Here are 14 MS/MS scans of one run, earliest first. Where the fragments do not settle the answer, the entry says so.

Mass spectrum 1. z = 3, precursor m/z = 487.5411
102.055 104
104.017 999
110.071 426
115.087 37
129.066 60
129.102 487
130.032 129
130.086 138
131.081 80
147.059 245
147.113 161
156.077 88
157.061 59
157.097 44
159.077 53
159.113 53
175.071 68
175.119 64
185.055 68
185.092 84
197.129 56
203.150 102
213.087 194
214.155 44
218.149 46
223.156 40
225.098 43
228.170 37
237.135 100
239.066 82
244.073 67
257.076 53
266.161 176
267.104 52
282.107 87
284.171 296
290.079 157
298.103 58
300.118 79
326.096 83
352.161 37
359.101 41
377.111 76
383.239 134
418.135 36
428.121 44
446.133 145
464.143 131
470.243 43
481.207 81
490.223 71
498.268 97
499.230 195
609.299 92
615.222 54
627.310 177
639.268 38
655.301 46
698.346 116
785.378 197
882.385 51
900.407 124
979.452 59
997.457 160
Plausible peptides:
  C[+71.0371]DSSPDSAEDVHK (0.90)
Matched peaks:
y1 147.11
y2 284.17
y3 383.24
y4 498.27
y5 627.31
y6 698.35
y7 785.38
y8 900.41
y9 997.46
y9 2+ 499.23
b2 290.08
b3 377.11
b4 464.14
y1-H2O 129.10
y1-NH3 130.09
y2-H2O 266.16
y5-H2O 609.30
y8-H2O 882.39
y9-H2O 979.45
y9-H2O 2+ 490.22
b3-H2O 359.10
b4-H2O 446.13
a1 147.06
int. SA-CO 131.08
int. SS-H2O 157.06
int. SP-CO 157.10
int. SA 159.08
int. SS 175.07
int. SP 185.09
int. PD 213.09
int. VH 237.14
int. SPD-H2O 282.11
int. SPD 300.12
int. DVH 352.16
int. EDVH 481.21
int. PDSAED 615.22
Imm-E 102.06
Imm-H 110.07

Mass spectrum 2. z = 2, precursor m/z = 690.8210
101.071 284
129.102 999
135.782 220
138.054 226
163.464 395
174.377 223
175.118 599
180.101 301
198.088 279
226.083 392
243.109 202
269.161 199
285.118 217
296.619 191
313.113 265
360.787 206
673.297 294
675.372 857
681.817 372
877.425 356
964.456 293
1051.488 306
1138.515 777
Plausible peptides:
  QNSSSSDSGGSIVR (0.90)
Matched peaks:
y1 175.12
y7 675.37
y9 877.43
y10 964.46
y11 1051.49
y12 1138.52
b2 243.11
b2-NH3 226.08
b3-NH3 313.11
a1 101.07
prec-H2O 2+ 681.82

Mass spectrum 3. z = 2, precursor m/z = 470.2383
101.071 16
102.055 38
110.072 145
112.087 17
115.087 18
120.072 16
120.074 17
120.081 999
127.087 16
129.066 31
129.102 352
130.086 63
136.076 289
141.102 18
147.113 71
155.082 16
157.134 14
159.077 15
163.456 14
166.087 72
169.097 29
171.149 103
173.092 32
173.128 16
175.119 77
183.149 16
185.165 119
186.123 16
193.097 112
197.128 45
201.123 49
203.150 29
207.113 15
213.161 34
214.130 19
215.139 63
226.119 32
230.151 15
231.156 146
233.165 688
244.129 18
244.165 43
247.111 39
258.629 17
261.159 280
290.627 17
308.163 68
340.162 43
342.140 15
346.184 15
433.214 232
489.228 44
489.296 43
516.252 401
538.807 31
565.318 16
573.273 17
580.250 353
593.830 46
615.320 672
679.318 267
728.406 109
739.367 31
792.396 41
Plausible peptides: no reliable match

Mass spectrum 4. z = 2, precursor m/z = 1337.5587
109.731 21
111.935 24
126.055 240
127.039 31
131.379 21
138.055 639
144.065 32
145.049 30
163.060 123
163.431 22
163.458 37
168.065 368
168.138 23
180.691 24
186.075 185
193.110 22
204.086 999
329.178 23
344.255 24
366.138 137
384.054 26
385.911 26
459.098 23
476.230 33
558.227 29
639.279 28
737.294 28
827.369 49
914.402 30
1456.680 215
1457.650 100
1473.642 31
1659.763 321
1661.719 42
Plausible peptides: unassigned

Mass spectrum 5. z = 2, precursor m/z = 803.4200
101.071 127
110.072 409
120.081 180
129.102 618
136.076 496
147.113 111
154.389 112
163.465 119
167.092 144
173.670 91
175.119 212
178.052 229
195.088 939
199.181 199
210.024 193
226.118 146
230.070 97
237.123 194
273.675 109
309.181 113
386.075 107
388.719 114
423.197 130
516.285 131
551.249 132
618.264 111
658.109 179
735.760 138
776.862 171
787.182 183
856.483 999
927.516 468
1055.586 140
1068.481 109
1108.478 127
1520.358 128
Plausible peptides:
  GHLDQQAPPSVSITR (0.90)
Matched peaks:
y1 175.12
y8 856.48
y9 927.52
y10 1055.59
b2 195.09
b4 423.20
b5 551.25
a2 167.09
Imm-Q 101.07
Imm-H 110.07

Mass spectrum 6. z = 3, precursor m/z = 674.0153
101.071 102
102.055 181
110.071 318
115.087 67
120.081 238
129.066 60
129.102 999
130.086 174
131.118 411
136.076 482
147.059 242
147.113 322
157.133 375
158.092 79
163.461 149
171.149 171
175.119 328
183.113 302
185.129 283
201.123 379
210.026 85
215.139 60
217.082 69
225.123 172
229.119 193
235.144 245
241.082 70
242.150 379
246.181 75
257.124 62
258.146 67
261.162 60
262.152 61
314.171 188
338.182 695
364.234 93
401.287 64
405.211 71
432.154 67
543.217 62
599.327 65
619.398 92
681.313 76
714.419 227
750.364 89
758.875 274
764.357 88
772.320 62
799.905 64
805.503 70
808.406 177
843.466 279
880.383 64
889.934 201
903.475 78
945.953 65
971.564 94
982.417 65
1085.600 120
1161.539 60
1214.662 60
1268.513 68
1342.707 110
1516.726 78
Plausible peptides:
  IQYVC[+71.0371]EQNKENAQLIR (0.90)
Matched peaks:
y1 175.12
y3 401.29
y6 714.42
y7 843.47
y8 971.56
y9 1085.60
y11 1342.71
y12 1516.73
y12 2+ 758.88
y13 2+ 808.41
y14 2+ 889.93
b2 242.15
b3 405.21
y1-NH3 158.09
y12-NH3 2+ 750.36
y13-NH3 2+ 799.91
b2-NH3 225.12
int. C[+71.0371]EQ 432.15
Imm-Q 101.07
Imm-E 102.06
Imm-Y 136.08

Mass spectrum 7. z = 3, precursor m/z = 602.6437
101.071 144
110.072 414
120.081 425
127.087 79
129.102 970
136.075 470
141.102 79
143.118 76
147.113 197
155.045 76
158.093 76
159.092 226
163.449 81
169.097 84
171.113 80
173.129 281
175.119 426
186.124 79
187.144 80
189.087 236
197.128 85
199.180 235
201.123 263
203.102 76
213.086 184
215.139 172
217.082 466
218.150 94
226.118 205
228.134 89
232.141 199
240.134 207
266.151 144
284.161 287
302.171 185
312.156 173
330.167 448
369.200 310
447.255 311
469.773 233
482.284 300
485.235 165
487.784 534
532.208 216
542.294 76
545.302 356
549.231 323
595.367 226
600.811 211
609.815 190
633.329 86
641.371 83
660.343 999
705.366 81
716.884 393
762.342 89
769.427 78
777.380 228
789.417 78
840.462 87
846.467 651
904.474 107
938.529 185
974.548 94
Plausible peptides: unassigned

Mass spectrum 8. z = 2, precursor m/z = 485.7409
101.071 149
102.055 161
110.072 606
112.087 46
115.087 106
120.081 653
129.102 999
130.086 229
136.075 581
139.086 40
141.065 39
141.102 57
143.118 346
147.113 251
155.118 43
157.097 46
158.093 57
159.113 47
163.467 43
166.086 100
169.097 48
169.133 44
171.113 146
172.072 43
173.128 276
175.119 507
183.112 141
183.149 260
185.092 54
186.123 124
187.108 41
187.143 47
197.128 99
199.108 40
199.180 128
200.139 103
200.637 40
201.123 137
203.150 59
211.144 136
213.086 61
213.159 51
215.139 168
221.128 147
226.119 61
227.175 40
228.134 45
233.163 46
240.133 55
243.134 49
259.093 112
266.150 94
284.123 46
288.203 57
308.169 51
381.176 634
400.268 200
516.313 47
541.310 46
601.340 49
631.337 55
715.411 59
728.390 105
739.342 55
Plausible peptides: not identified

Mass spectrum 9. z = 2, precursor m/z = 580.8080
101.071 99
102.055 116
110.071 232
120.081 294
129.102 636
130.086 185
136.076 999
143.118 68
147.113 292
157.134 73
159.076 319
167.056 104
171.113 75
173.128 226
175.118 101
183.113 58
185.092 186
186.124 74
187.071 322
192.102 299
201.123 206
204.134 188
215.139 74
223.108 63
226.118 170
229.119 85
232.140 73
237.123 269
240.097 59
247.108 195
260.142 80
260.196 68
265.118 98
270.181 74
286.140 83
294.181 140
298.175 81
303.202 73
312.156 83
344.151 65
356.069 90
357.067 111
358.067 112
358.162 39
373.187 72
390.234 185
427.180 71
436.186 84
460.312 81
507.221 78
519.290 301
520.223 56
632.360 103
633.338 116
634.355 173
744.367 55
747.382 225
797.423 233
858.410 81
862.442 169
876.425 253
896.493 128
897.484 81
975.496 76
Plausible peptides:
  YTVYC[+71.0371]SLIK (0.90)
Matched peaks:
y1 147.11
y2 260.20
y4 460.31
y5 634.36
y6 797.42
y7 896.49
b2 265.12
y1-H2O 129.10
y1-NH3 130.09
b2-H2O 247.11
a2 237.12
Imm-Y 136.08

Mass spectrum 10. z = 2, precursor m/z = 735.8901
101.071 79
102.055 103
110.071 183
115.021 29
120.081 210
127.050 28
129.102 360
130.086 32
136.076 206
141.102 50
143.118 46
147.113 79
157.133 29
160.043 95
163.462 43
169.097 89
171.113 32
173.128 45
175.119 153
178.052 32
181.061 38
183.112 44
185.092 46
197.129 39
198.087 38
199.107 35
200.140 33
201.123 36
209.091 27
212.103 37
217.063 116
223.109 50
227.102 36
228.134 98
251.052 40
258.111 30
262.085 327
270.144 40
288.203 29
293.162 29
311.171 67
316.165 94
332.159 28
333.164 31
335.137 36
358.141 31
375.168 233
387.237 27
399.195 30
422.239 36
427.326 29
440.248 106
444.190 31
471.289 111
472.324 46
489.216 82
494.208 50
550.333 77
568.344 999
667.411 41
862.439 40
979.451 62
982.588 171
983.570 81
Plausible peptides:
  M[Oxidation]NLNPAFVPPGGIK (0.80)
  anything else (0.20)
Matched peaks:
y1 147.11
y5 471.29
y6 568.34
y7 667.41
b2 262.09
b3 375.17
b4 489.22
y1-H2O 129.10
y1-NH3 130.09
b2-CH4SO 198.09
b3-CH4SO 311.17
b3-NH3 358.14
int. PA-CO 141.10
int. GI-CO 143.12
int. PA 169.10
int. GI 171.11
int. VP 197.13
int. NL-CO 200.14
int. NP 212.10
int. NL 228.13
int. PAF 316.17
int. PPGGI 422.24
Imm-F 120.08

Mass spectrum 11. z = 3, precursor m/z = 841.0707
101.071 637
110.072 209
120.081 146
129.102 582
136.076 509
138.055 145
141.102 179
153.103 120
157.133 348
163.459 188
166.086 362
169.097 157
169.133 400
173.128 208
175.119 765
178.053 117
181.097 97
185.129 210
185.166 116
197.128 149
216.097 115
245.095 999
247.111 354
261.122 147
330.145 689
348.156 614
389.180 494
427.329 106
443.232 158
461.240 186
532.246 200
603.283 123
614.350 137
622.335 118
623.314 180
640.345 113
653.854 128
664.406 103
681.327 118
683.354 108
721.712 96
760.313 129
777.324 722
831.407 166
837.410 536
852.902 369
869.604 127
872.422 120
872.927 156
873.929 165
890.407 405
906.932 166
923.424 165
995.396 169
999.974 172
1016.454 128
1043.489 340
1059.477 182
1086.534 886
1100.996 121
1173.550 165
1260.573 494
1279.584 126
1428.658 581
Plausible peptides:
  VM[+15.9949]TIPYQPM[+15.9949]PASSPVIC[+71.0371]AGGQDR (0.90)
Matched peaks:
y1 175.12
y5 532.25
y6 603.28
y7 777.32
y8 890.41
y10 1086.53
y11 1173.55
b2 247.11
b3 348.16
b4 461.24
y7-NH3 760.31
b3-H2O 330.15
b4-H2O 443.23
b7-H2O 831.41
int. PYQ 389.18
Imm-Q 101.07
Imm-Y 136.08

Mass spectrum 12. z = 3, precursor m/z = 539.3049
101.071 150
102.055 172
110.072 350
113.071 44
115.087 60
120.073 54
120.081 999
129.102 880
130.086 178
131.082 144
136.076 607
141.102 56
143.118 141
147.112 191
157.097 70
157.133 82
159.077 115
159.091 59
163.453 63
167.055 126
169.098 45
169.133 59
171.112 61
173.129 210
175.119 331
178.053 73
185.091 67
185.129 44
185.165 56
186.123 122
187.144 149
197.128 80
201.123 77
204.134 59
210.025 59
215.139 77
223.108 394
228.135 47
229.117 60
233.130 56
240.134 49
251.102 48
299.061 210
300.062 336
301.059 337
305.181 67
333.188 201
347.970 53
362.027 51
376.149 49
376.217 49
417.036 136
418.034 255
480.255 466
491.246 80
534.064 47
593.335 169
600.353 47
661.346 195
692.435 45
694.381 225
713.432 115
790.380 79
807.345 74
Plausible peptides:
  GKFPVIAIEGLDATGK (0.98)
Matched peaks:
y1 147.11
y2 204.13
y3 305.18
y4 376.22
y5 491.25
y7 661.35
y8 790.38
b2 186.12
b3 333.19
b7 713.43
y1-H2O 129.10
y1-NH3 130.09
b2-NH3 169.10
Imm-E 102.06
Imm-F 120.08

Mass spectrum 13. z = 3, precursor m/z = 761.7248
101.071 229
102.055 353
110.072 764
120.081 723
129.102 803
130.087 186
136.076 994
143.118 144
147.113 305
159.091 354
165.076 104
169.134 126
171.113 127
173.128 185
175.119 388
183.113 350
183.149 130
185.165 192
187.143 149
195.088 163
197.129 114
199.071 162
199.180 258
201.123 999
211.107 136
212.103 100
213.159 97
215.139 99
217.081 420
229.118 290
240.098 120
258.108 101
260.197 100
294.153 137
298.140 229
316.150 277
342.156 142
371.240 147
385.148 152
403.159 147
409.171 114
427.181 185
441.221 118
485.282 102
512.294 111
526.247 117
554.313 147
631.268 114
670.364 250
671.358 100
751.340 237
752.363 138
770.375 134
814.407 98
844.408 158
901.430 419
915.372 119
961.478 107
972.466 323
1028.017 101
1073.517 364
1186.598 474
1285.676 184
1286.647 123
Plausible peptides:
  EVSEVIFGHVLTAGC[+71.0371]GQNPVR (0.90)
Matched peaks:
y1 175.12
y3 371.24
y4 485.28
y6 670.36
y7 844.41
y8 901.43
y9 972.47
y10 1073.52
y11 1186.60
y12 1285.68
y19 2+ 1028.02
b2 229.12
b3 316.15
b2-H2O 211.11
b3-H2O 298.14
b4-H2O 427.18
b5-H2O 526.25
a1 102.06
a2 201.12
int. PV-CO 169.13
int. VI-CO 185.17
int. LT-CO 187.14
int. GH 195.09
int. PV 197.13
int. SE-H2O 199.07
int. NP 212.10
int. VI 213.16
int. LT 215.14
int. SE 217.08
int. FGH 342.16
int. FGHV 441.22
Imm-Q 101.07
Imm-H 110.07
Imm-F 120.08

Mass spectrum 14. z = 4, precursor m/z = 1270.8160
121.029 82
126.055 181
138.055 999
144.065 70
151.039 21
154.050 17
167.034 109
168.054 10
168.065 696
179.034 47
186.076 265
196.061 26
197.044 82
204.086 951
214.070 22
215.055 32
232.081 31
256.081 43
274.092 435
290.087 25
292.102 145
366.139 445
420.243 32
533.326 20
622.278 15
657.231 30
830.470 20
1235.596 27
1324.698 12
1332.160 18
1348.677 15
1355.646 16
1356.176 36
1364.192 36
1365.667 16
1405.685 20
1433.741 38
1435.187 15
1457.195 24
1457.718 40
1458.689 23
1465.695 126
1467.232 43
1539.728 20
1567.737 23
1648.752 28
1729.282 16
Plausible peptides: unassigned

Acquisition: The material is from Sus scrofa domesticus. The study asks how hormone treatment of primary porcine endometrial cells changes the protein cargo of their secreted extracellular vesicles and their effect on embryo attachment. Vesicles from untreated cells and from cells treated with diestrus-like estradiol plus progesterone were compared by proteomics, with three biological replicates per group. Conditions of this sample: strain: primary endometrial cells; material: extracellular vesicles from cell culture medium; medium: DMEM without fetal bovine serum. Protease: trypsin. Acquired on Q Exactive.